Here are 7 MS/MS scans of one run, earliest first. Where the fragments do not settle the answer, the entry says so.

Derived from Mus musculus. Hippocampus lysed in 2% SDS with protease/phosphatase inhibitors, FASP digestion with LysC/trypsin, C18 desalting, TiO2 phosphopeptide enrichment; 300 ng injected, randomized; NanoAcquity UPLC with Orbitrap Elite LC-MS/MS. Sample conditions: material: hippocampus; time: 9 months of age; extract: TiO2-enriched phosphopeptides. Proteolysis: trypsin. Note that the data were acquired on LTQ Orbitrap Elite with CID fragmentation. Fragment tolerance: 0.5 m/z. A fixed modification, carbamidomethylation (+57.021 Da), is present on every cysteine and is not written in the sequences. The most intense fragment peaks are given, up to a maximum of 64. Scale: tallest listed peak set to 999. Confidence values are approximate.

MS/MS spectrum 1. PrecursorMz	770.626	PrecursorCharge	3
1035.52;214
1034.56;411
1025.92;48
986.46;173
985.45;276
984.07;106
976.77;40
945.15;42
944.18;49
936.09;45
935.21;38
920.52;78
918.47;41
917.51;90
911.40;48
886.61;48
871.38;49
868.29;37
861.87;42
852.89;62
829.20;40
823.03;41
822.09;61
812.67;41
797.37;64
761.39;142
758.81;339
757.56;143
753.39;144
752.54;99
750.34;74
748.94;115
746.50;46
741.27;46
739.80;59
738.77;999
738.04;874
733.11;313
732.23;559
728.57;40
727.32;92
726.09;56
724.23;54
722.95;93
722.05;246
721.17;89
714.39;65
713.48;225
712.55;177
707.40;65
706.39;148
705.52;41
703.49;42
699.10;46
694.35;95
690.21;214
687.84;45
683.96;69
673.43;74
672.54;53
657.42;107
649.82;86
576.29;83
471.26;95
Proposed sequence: IET[Phospho]DEESCDNAHGDADQPAR
P(correct): 0.70
Other contenders: IETDEES[Phospho]CDNAHGDADQPAR (0.30)
Identified fragments (best match):
1035.52;214 = ?
1034.56;411 = y18++
1025.92;48 = ?
986.46;173 = ?
985.45;276 = y18-H3PO4++
984.07;106 = b18-H3PO4++
976.77;40 = ?
945.15;42 = ?
944.18;49 = ?
936.09;45 = ?
935.21;38 = ?
920.52;78 = ?
918.47;41 = ?
917.51;90 = ?
911.40;48 = ?
886.61;48 = ?
871.38;49 = b16-H3PO4++
868.29;37 = ?
861.87;42 = ?
852.89;62 = ?
829.20;40 = ?
823.03;41 = ?
822.09;61 = ?
812.67;41 = ?
797.37;64 = b6
761.39;142 = ?
758.81;339 = ?
757.56;143 = y14++
753.39;144 = ?
752.54;99 = ?
750.34;74 = ?
748.94;115 = ?
746.50;46 = ?
741.27;46 = b12++
739.80;59 = ?
738.77;999 = ?
738.04;874 = precursor-H3PO4+++
733.11;313 = ?
732.23;559 = b12-H2O++
728.57;40 = ?
727.32;92 = ?
726.09;56 = ?
724.23;54 = ?
722.95;93 = ?
722.05;246 = ?
721.17;89 = b13-H3PO4++
714.39;65 = ?
713.48;225 = ?
712.55;177 = ?
707.40;65 = ?
706.39;148 = ?
705.52;41 = ?
703.49;42 = ?
699.10;46 = ?
694.35;95 = ?
690.21;214 = y18+++
687.84;45 = ?
683.96;69 = ?
673.43;74 = ?
672.54;53 = ?
657.42;107 = y6
649.82;86 = ?
576.29;83 = y11++
471.26;95 = y4

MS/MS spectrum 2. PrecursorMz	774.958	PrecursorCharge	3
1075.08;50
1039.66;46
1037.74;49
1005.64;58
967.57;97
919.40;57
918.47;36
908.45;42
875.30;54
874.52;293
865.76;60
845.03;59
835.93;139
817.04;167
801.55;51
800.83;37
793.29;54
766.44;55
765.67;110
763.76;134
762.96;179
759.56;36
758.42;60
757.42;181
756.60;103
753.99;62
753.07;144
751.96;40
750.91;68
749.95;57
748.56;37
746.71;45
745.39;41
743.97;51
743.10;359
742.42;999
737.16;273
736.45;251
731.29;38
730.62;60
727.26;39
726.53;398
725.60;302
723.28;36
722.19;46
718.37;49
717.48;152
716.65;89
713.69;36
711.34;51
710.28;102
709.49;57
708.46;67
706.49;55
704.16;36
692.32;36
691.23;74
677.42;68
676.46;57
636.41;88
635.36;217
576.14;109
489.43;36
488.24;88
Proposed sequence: ACSAGEDPNGS[Phospho]DSSDSAFQNAR
P(correct): 0.40
Other contenders: ACSAGEDPNGSDS[Phospho]SDSAFQNAR (0.30); ACSAGEDPNGSDSS[Phospho]DSAFQNAR (0.20)
Identified fragments (best match):
1075.08;50 = ?
1039.66;46 = ?
1037.74;49 = ?
1005.64;58 = ?
967.57;97 = y18++
919.40;57 = ?
918.47;36 = ?
908.45;42 = y8
875.30;54 = ?
874.52;293 = y16++
865.76;60 = ?
845.03;59 = ?
835.93;139 = b17-H2O++
817.04;167 = y15++
801.55;51 = ?
800.83;37 = ?
793.29;54 = y7
766.44;55 = ?
765.67;110 = b15++
763.76;134 = ?
762.96;179 = ?
759.56;36 = ?
758.42;60 = ?
757.42;181 = ?
756.60;103 = ?
753.99;62 = ?
753.07;144 = ?
751.96;40 = ?
750.91;68 = ?
749.95;57 = ?
748.56;37 = ?
746.71;45 = ?
745.39;41 = ?
743.97;51 = ?
743.10;359 = ?
742.42;999 = precursor-H3PO4+++
737.16;273 = ?
736.45;251 = ?
731.29;38 = ?
730.62;60 = ?
727.26;39 = ?
726.53;398 = ?
725.60;302 = ?
723.28;36 = ?
722.19;46 = ?
718.37;49 = ?
717.48;152 = ?
716.65;89 = b15-H3PO4++
713.69;36 = ?
711.34;51 = ?
710.28;102 = ?
709.49;57 = ?
708.46;67 = ?
706.49;55 = y6
704.16;36 = ?
692.32;36 = b7 isotope
691.23;74 = b7
677.42;68 = ?
676.46;57 = ?
636.41;88 = y5 isotope
635.36;217 = y5
576.14;109 = b6
489.43;36 = y4 isotope
488.24;88 = y4

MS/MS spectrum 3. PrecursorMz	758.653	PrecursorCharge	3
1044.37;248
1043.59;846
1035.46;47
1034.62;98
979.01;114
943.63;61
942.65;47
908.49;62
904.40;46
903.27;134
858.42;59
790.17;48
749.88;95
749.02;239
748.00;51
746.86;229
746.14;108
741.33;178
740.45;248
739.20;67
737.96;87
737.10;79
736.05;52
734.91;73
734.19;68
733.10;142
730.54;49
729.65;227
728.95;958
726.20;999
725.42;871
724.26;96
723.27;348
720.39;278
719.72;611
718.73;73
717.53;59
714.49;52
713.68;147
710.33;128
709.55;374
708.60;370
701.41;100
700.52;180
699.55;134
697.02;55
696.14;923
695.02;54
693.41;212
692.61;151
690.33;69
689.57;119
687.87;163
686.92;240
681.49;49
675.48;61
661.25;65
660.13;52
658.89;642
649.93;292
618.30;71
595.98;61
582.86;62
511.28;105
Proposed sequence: DHRTS[Phospho]ASDVDADNNHLGAEVA
P(correct): 0.50
Other contenders: DHRTSAS[Phospho]DVDADNNHLGAEVA (0.30); DHRT[Phospho]SASDVDADNNHLGAEVA (0.20)
Identified fragments (best match):
1044.37;248 = ?
1043.59;846 = b19++
1035.46;47 = ?
1034.62;98 = b19-H2O++
979.01;114 = b18++
943.63;61 = ?
942.65;47 = ?
908.49;62 = ?
904.40;46 = ?
903.27;134 = ?
858.42;59 = b15++
790.17;48 = ?
749.88;95 = ?
749.02;239 = ?
748.00;51 = ?
746.86;229 = ?
746.14;108 = ?
741.33;178 = ?
740.45;248 = ?
739.20;67 = ?
737.96;87 = ?
737.10;79 = ?
736.05;52 = ?
734.91;73 = ?
734.19;68 = ?
733.10;142 = b13++
730.54;49 = ?
729.65;227 = ?
728.95;958 = ?
726.20;999 = precursor-H3PO4+++
725.42;871 = ?
724.26;96 = ?
723.27;348 = ?
720.39;278 = y14++ or y20+++
719.72;611 = ?
718.73;73 = ?
717.53;59 = ?
714.49;52 = ?
713.68;147 = ?
710.33;128 = ?
709.55;374 = ?
708.60;370 = ?
701.41;100 = ?
700.52;180 = ?
699.55;134 = ?
697.02;55 = ?
696.14;923 = y7 or b19+++
695.02;54 = ?
693.41;212 = ?
692.61;151 = ?
690.33;69 = ?
689.57;119 = ?
687.87;163 = ?
686.92;240 = ?
681.49;49 = ?
675.48;61 = ?
661.25;65 = ?
660.13;52 = ?
658.89;642 = ?
649.93;292 = ?
618.30;71 = b11++
595.98;61 = ?
582.86;62 = b10++
511.28;105 = ?

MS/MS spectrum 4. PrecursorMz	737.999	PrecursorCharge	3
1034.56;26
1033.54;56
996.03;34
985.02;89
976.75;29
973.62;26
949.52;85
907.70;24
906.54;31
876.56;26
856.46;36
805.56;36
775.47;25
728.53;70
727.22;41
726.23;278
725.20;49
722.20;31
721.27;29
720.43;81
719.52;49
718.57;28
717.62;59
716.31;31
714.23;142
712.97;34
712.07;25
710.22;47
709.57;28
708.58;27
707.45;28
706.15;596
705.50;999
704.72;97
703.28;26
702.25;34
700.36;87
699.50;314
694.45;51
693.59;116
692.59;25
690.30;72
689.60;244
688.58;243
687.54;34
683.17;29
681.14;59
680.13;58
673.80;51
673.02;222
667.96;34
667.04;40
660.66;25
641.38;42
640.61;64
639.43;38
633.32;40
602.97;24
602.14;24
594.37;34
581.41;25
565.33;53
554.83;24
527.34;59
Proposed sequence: SRPS[Phospho]SDLNNSTLQS[Phospho]PAHLK
P(correct): 0.30
Other contenders: SRPSS[Phospho]DLNNSTLQS[Phospho]PAHLK (0.25); S[Phospho]RPSSDLNNSTLQS[Phospho]PAHLK (0.15)
Identified fragments (best match):
1034.56;26 = ?
1033.54;56 = ?
996.03;34 = ?
985.02;89 = y17++
976.75;29 = ?
973.62;26 = y8
949.52;85 = ?
907.70;24 = ?
906.54;31 = ?
876.56;26 = ?
856.46;36 = ?
805.56;36 = ?
775.47;25 = b14-H3PO4++
728.53;70 = ?
727.22;41 = ?
726.23;278 = ?
725.20;49 = ?
722.20;31 = ?
721.27;29 = ?
720.43;81 = ?
719.52;49 = ?
718.57;28 = ?
717.62;59 = ?
716.31;31 = ?
714.23;142 = y6-H2O
712.97;34 = ?
712.07;25 = ?
710.22;47 = b6
709.57;28 = ?
708.58;27 = ?
707.45;28 = ?
706.15;596 = ?
705.50;999 = precursor-H3PO4+++
704.72;97 = ?
703.28;26 = ?
702.25;34 = ?
700.36;87 = ?
699.50;314 = ?
694.45;51 = ?
693.59;116 = ?
692.59;25 = ?
690.30;72 = ?
689.60;244 = b18+++
688.58;243 = ?
687.54;34 = ?
683.17;29 = ?
681.14;59 = ?
680.13;58 = ?
673.80;51 = ?
673.02;222 = ?
667.96;34 = ?
667.04;40 = ?
660.66;25 = ?
641.38;42 = ?
640.61;64 = ?
639.43;38 = ?
633.32;40 = ?
602.97;24 = ?
602.14;24 = ?
594.37;34 = ?
581.41;25 = ?
565.33;53 = y5
554.83;24 = ?
527.34;59 = ?

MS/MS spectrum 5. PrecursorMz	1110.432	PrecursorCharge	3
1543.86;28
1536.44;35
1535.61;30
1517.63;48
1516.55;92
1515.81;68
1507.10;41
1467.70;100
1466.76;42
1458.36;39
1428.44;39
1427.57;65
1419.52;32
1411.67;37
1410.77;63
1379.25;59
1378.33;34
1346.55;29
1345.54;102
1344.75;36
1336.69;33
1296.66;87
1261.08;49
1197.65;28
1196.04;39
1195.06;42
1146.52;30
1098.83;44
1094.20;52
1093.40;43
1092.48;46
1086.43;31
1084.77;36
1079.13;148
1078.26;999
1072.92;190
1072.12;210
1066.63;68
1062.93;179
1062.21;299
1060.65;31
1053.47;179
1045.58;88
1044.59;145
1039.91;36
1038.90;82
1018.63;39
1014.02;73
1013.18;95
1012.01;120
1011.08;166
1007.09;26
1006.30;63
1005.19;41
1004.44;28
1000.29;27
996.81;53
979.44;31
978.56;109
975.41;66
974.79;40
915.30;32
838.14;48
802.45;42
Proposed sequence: TPTPLMANDS[Phospho]TETSEAGEEEEDHEGDSENK
P(correct): 0.35
Other contenders: T[Phospho]PTPLMANDSTETSEAGEEEEDHEGDSENK (0.15); TPTPLMANDST[Phospho]ETSEAGEEEEDHEGDSENK (0.15); TPTPLMANDSTETS[Phospho]EAGEEEEDHEGDSENK (0.10)
Identified fragments (best match):
1543.86;28 = ?
1536.44;35 = ?
1535.61;30 = ?
1517.63;48 = ?
1516.55;92 = ?
1515.81;68 = y27++
1507.10;41 = ?
1467.70;100 = ?
1466.76;42 = ?
1458.36;39 = ?
1428.44;39 = ?
1427.57;65 = ?
1419.52;32 = ?
1411.67;37 = ?
1410.77;63 = ?
1379.25;59 = ?
1378.33;34 = b26-H3PO4++
1346.55;29 = ?
1345.54;102 = ?
1344.75;36 = ?
1336.69;33 = ?
1296.66;87 = ?
1261.08;49 = ?
1197.65;28 = ?
1196.04;39 = ?
1195.06;42 = y21++
1146.52;30 = ?
1098.83;44 = ?
1094.20;52 = ?
1093.40;43 = ?
1092.48;46 = ?
1086.43;31 = ?
1084.77;36 = ?
1079.13;148 = ?
1078.26;999 = precursor-H3PO4+++
1072.92;190 = ?
1072.12;210 = ?
1066.63;68 = ?
1062.93;179 = ?
1062.21;299 = ?
1060.65;31 = ?
1053.47;179 = ?
1045.58;88 = ?
1044.59;145 = y28+++
1039.91;36 = ?
1038.90;82 = ?
1018.63;39 = ?
1014.02;73 = ?
1013.18;95 = ?
1012.01;120 = ?
1011.08;166 = y27+++
1007.09;26 = ?
1006.30;63 = ?
1005.19;41 = ?
1004.44;28 = ?
1000.29;27 = ?
996.81;53 = ?
979.44;31 = ?
978.56;109 = y26+++
975.41;66 = ?
974.79;40 = ?
915.30;32 = y8
838.14;48 = ?
802.45;42 = ?

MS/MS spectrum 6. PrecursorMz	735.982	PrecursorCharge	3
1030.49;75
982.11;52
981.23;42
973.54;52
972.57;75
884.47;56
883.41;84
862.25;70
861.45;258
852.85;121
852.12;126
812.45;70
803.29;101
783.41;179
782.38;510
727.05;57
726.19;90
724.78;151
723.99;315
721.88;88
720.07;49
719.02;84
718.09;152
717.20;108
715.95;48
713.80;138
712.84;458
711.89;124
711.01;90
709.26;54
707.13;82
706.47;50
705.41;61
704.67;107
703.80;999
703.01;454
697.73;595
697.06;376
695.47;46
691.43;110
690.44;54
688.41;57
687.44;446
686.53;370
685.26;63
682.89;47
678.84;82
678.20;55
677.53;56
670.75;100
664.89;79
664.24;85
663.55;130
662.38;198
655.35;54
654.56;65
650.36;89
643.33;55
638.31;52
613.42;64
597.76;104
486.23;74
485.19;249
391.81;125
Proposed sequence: KRDS[Phospho]ES[Phospho]ESDETPTVPQLK
P(correct): 0.50
Other contenders: KRDS[Phospho]ESES[Phospho]DETPTVPQLK (0.30); KRDSES[Phospho]ES[Phospho]DETPTVPQLK (0.15)
Identified fragments (best match):
1030.49;75 = ?
982.11;52 = ?
981.23;42 = ?
973.54;52 = ?
972.57;75 = ?
884.47;56 = y8 isotope
883.41;84 = y8
862.25;70 = ?
861.45;258 = b14++
852.85;121 = ?
852.12;126 = ?
812.45;70 = ?
803.29;101 = ?
783.41;179 = y7 isotope
782.38;510 = y7
727.05;57 = ?
726.19;90 = ?
724.78;151 = ?
723.99;315 = ?
721.88;88 = ?
720.07;49 = ?
719.02;84 = ?
718.09;152 = ?
717.20;108 = ?
715.95;48 = ?
713.80;138 = ?
712.84;458 = b11++
711.89;124 = ?
711.01;90 = ?
709.26;54 = ?
707.13;82 = y13-H3PO4++
706.47;50 = ?
705.41;61 = ?
704.67;107 = ?
703.80;999 = precursor-H3PO4+++
703.01;454 = ?
697.73;595 = ?
697.06;376 = ?
695.47;46 = ?
691.43;110 = ?
690.44;54 = ?
688.41;57 = ?
687.44;446 = b17+++
686.53;370 = ?
685.26;63 = ?
682.89;47 = ?
678.84;82 = ?
678.20;55 = b5-H2O
677.53;56 = ?
670.75;100 = ?
664.89;79 = ?
664.24;85 = ?
663.55;130 = ?
662.38;198 = b10++
655.35;54 = ?
654.56;65 = ?
650.36;89 = ?
643.33;55 = ?
638.31;52 = ?
613.42;64 = b10-H3PO4++
597.76;104 = b9++
486.23;74 = y4 isotope
485.19;249 = y4
391.81;125 = y7++

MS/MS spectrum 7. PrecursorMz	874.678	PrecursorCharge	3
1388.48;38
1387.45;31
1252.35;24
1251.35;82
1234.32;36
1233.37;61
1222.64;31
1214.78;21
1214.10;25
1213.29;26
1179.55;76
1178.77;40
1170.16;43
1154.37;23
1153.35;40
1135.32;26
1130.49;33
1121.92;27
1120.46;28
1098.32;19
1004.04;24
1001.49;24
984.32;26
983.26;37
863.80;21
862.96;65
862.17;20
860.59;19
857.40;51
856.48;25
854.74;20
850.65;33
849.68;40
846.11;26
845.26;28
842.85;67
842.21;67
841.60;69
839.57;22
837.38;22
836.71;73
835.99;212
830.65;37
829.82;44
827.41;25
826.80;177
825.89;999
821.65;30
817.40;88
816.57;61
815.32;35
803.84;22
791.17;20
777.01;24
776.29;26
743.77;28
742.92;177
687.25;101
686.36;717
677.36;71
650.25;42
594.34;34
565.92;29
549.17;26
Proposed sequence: TLSQS[Phospho]SES[Phospho]GTLPSGPPGHTM[Oxidation]EVSC
P(correct): 0.20
Other contenders: TLSQSS[Phospho]ES[Phospho]GTLPSGPPGHTM[Oxidation]EVSC (0.20); TLSQS[Phospho]S[Phospho]ESGTLPSGPPGHTM[Oxidation]EVSC (0.10); TLS[Phospho]QSSES[Phospho]GTLPSGPPGHTM[Oxidation]EVSC (0.10)
Identified fragments (best match):
1388.48;38 = ?
1387.45;31 = ?
1252.35;24 = b11 isotope
1251.35;82 = b11
1234.32;36 = ?
1233.37;61 = ?
1222.64;31 = b23++
1214.78;21 = ?
1214.10;25 = ?
1213.29;26 = ?
1179.55;76 = ?
1178.77;40 = ?
1170.16;43 = ?
1154.37;23 = ?
1153.35;40 = ?
1135.32;26 = ?
1130.49;33 = y10
1121.92;27 = ?
1120.46;28 = ?
1098.32;19 = ?
1004.04;24 = ?
1001.49;24 = ?
984.32;26 = ?
983.26;37 = ?
863.80;21 = ?
862.96;65 = ?
862.17;20 = ?
860.59;19 = ?
857.40;51 = ?
856.48;25 = y17-H3PO4++
854.74;20 = ?
850.65;33 = ?
849.68;40 = ?
846.11;26 = ?
845.26;28 = ?
842.85;67 = ?
842.21;67 = ?
841.60;69 = ?
839.57;22 = ?
837.38;22 = ?
836.71;73 = ?
835.99;212 = ?
830.65;37 = ?
829.82;44 = ?
827.41;25 = ?
826.80;177 = ?
825.89;999 = ?
821.65;30 = ?
817.40;88 = ?
816.57;61 = ?
815.32;35 = ?
803.84;22 = ?
791.17;20 = ?
777.01;24 = ?
776.29;26 = ?
743.77;28 = ?
742.92;177 = y14++
687.25;101 = ?
686.36;717 = y13++
677.36;71 = ?
650.25;42 = ?
594.34;34 = ?
565.92;29 = ?
549.17;26 = ?